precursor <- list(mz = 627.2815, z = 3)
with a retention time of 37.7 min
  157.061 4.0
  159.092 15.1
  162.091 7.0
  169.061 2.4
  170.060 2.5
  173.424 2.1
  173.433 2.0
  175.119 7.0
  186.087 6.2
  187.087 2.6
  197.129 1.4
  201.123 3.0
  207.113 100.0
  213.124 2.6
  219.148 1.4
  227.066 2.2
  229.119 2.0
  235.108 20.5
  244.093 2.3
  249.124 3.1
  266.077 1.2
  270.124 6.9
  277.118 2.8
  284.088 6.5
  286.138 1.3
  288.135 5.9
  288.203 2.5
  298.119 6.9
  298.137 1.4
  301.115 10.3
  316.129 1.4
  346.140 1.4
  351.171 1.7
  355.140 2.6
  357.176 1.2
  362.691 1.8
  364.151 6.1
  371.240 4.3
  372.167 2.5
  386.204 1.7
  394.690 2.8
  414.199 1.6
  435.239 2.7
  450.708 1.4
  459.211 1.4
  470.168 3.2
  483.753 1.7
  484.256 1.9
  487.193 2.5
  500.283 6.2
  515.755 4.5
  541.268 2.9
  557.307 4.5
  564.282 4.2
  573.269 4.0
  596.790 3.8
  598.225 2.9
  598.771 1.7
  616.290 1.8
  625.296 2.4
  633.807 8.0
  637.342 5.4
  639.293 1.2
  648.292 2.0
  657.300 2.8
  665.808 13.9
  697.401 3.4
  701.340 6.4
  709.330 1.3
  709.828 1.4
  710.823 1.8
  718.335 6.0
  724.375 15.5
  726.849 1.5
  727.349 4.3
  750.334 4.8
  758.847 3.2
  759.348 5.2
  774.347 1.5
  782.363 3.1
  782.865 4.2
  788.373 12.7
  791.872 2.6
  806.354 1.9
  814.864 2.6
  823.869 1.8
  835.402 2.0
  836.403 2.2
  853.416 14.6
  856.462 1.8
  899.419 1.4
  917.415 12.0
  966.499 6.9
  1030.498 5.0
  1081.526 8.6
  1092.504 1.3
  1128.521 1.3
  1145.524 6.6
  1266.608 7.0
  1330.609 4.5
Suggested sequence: SFEWGQDLESHEM(ox)LR (confidence 0.99)
Explained intensity: 75% | Bond coverage: 12 of 14 | Neutral mass: 1878.823 Da | Residues the ladder does not order: S1-F2, G5-Q6
Ion assignments: [(159.09, "imm W"), (175.12, "y1"), (186.09, "int. GQ"), (201.12, "int. DL-CO"), (207.11, "a2"), (229.12, "int. DL"), (235.11, "b2"), (244.09, "int. QD"), (249.12, "int. FE-CO"), (277.12, "int. FE"), (288.14, "int. EW-CO"), (288.20, "y2"), (298.12, "int. EW-H2O"), (301.12, "int. GQD"), (316.13, "int. EW"), (346.14, "b3-H2O"), (351.17, "y5²⁺"), (357.18, "int. QDL"), (362.69, "y6-CH4SO²⁺"), (364.15, "b3"), (371.24, "y3-CH4SO"), (372.17, "int. WGQ"), (394.69, "y6²⁺"), (414.20, "int. GQDL"), (435.24, "y3"), (459.21, "y7²⁺"), (483.75, "y8-CH4SO²⁺"), (484.26, "y8-CH4SO²⁺ 13C"), (487.19, "int. WGQD"), (500.28, "y4-CH4SO"), (515.76, "y8²⁺"), (541.27, "y9-CH4SO²⁺"), (564.28, "y4"), (573.27, "y9²⁺"), (633.81, "y11-CH4SO²⁺"), (637.34, "y5-CH4SO"), (665.81, "y11²⁺"), (701.34, "y5"), (724.38, "y6-CH4SO"), (726.85, "y12-CH4SO²⁺"), (750.33, "y12-NH3²⁺"), (758.85, "y12²⁺"), (759.35, "y12²⁺ 13C"), (788.37, "y6"), (853.42, "y7-CH4SO"), (917.42, "y7"), (966.50, "y8-CH4SO"), (1030.50, "y8"), (1081.53, "y9-CH4SO"), (1145.52, "y9"), (1266.61, "y11-CH4SO"), (1330.61, "y11")]

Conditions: Digested with trypsin. The instrument in this experiment was Orbitrap Fusion; ions were fragmented by HCD.